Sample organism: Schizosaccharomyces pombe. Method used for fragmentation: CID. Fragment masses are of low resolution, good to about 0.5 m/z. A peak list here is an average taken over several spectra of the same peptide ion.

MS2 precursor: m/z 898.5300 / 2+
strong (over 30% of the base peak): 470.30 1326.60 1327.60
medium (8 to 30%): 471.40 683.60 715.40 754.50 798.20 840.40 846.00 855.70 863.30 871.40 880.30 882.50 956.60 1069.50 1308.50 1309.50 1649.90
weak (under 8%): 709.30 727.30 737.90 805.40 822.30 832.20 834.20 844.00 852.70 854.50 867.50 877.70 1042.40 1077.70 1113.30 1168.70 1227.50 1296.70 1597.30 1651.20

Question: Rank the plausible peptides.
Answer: LASEVQVITTANVPIIK [0.99]

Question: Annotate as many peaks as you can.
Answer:
ion	m/z
y4	470.30
y6	683.60
y7	754.50
y8	855.70
y9	956.60
y10	1069.50
y11	1168.70
y12	1296.70
b7	727.30
b8	840.40
b10	1042.40
b12	1227.50
b13	1326.60
b16	1649.90
b7-H2O	709.30
b8-H2O	822.30
b13-H2O	1308.50
y4 isotope	471.40
b13-H2O isotope	1309.50
b13 isotope	1327.60

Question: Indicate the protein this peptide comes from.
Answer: Poly(A) RNA polymerase cid14 (cid14, Q9UTN3), residues 329 to 345.

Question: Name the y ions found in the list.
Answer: y4, y6, y7, y8, y9, y10, y11 and y12.